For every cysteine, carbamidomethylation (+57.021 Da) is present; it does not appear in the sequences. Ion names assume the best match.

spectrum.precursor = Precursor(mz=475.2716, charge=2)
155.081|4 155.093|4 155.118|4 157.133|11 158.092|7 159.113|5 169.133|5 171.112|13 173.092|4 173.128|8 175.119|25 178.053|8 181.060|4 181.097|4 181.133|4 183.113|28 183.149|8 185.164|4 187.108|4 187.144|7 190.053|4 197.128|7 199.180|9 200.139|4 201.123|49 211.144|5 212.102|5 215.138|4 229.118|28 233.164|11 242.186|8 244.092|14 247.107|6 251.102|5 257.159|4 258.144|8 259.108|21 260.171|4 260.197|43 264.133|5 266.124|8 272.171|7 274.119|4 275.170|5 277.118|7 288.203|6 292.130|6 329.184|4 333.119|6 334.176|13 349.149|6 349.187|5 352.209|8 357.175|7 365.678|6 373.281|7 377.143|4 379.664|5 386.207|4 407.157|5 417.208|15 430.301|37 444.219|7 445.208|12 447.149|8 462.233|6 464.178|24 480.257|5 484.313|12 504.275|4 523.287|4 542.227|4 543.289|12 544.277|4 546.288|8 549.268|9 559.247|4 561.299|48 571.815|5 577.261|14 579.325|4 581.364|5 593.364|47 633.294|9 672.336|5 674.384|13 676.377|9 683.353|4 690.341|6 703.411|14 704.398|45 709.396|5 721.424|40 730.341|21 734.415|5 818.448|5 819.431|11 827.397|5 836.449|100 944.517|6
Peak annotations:
- 836.45: y7
- 201.12: a2
- 593.36: y5
- 704.40: y6-NH3
- 260.20: y2
- 721.42: y6
- 430.30: y4
- 229.12: b2
- 464.18: int. DQYG
- 244.09: int. DQ
- 577.26: b5
- 334.18: int. YGI
- 171.11: int. GI
- 549.27: a5
- 242.19: y2-H2O
- 357.18: b3
- 373.28: y3
- 462.23: int. QYGI
- 349.15: int. QYG
- 292.13: int. QY
- 690.34: b6
- 407.16: int. DQY
- 672.34: b6-H2O
- 264.13: int. QY-CO
- 329.18: a3
- 559.25: b5-H2O
Assignment: LDQYGILK
Confidence: 0.99
Modifications: none
Molecular formula: C44H72N10O13
Monoisotopic mass: 948.5280 Da
Precursor mass error: +0.6 ppm
Backbone bonds with an ion: 6 of 7

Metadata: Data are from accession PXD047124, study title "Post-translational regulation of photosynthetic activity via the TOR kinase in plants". In terms of species, the sample is from Nicotiana benthamiana. The study asks how TOR kinase regulates the chloroplast ppGpp synthase RSH3. Proteomic runs in Nicotiana benthamiana leaves test proximity labelling of proteins by TurboID-LST8 against a TurboID-YFP control (with or without co-expressed RSH3-GFP, 30 min or 2 h biotin). They also map phosphosites on immunoprecipitated RSH3 N-terminal region-GFP after TOR inhibition with AZD-8055 or a mock control. The sample: material: leaf; treatment: biotin labelling; extract: streptavidin enrichment of biotinylated proteins. The peptides come from proteins digested with trypsin. Fragmentation: HCD; instrument: Q Exactive.